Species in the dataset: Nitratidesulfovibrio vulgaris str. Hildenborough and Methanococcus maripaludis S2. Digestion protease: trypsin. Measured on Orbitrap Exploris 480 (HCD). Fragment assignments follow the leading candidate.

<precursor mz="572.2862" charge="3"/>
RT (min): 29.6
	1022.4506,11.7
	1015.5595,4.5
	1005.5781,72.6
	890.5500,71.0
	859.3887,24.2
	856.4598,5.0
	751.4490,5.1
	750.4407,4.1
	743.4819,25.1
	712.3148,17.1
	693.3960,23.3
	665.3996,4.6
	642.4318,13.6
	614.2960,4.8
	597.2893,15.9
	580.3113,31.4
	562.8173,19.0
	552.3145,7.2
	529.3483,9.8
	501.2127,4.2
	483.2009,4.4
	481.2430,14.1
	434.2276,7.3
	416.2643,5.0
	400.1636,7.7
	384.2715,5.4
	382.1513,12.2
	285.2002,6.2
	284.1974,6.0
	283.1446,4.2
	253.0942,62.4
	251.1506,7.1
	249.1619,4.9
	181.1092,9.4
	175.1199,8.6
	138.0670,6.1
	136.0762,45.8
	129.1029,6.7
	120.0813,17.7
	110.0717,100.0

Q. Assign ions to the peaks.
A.
imm H 110.0717
imm F 120.0813
y(1)-H2O 129.1029
imm Y 136.0762
b(2) 251.1506
y(4) 434.2276
b(4) 481.2430
a(5) 552.3145
b(5) 580.3113
y(5) 597.2893
a(6) 665.3996
b(6) 693.3960
y(6) 712.3148
b(7) 856.4598
y(7) 859.3887
y(8) 1022.4506

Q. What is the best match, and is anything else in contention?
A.
  HLTEVLYFDYGTEK | high, 99%
Another precursor seems to contribute: HDFTLLQLR (2+, m/z 571.82): y(1) 175.1199, b(2) 253.0942, b(3) 400.1636, y(3) 416.2643, b(4) 501.2127, y(4) 529.3483, b(5) 614.2960, y(5) 642.4318, y(6) 743.4819, y(7) 890.5500, y(8) 1005.5781